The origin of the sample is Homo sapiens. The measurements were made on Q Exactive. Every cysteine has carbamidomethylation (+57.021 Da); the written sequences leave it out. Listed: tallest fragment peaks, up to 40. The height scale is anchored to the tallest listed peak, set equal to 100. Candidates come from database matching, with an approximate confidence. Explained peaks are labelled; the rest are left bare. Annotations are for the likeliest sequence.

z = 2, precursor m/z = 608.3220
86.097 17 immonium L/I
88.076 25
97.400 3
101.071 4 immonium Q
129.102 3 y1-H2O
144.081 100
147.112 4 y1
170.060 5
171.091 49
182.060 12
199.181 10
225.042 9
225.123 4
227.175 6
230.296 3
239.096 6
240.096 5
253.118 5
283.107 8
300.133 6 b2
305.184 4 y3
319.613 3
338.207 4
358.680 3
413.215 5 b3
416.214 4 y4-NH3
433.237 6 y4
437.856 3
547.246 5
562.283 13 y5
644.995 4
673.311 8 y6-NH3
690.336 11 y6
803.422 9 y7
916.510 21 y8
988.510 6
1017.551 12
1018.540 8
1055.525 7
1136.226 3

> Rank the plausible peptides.
(+42.01)-WALLQEQGTK (firm, 99%)

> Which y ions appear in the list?
y1, y3, y4, y5, y6, y7 and y8.

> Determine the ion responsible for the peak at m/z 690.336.
Assignment for m/z 690.336: y6, i.e. the last 6 residues (QEQGTK), charge 1+.